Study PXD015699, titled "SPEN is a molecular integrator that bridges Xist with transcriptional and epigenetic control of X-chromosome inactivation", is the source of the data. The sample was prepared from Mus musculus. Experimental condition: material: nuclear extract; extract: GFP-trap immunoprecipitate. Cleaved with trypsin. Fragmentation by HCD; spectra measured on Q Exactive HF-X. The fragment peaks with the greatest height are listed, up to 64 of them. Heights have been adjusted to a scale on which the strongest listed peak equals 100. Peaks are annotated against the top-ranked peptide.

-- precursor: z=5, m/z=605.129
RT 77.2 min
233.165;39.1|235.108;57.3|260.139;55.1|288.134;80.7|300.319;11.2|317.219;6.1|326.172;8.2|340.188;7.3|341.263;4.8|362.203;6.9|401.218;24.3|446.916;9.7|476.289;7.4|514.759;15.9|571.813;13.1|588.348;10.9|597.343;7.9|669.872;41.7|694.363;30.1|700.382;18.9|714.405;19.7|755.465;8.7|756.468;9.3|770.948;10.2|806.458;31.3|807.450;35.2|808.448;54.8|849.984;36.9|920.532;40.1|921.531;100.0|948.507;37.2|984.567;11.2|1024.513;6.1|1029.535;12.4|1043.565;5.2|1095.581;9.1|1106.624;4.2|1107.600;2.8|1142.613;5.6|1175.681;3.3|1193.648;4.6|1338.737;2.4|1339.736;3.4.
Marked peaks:
1029.535 → y9
1142.613 → y10 +L
571.813 → y10²⁺
1338.737 → y12 +PV
669.872 → y12²⁺
446.916 → y12³⁺
807.450 → y22³⁺
235.108 → a2
326.172 → int PEV
340.188 → int PLE
1339.736 → y12 isotope
Proposed peptide: DFPLESIKLPEVSVEPVLTVHSENKSK
Conf.: 60%